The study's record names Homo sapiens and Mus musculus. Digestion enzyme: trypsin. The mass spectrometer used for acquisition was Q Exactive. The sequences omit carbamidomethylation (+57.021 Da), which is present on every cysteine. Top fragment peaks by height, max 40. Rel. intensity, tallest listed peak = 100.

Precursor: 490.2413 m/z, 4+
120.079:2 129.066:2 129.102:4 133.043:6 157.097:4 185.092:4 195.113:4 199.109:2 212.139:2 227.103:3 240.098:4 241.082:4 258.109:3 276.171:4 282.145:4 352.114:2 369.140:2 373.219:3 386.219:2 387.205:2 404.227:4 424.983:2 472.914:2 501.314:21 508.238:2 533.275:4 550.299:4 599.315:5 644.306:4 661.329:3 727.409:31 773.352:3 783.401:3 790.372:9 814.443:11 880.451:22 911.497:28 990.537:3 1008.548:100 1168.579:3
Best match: KFQEQECPPSPEPTRK - 99%
Modified residues: only the fixed ones | Precursor mass error: -0.1 ppm | Matched intensity: 84% | Backbone bonds with an ion: 10 of 15 | Measured neutral mass: 1956.936 Da | Residues the ladder does not order: K1-F2, P11-E12, P13-K16
Identified fragments: 1008.548 = y9, 727.409 = y6, 911.497 = y8, 501.314 = y4, 814.443 = y7, 790.372 = b6, 133.043 = immonium C(cam), 404.227 = b3, 282.145 = internal-PPS, 185.092 = internal-PS, 276.171 = b2, 195.113 = internal-PP, 240.098 = internal-QE-H2O, 533.275 = b4, 129.102 = y1-H2O, 157.097 = internal-PS-CO, 644.306 = b5-NH3, 661.329 = b5, 1168.579 = y10, 990.537 = y9-H2O, 773.352 = b6-NH3, 258.109 = internal-QE, 227.103 = internal-PE, 508.238 = internal-PPSPE, 386.219 = b3-H2O, 387.205 = b3-NH3, 199.109 = internal-PT, 120.079 = immonium F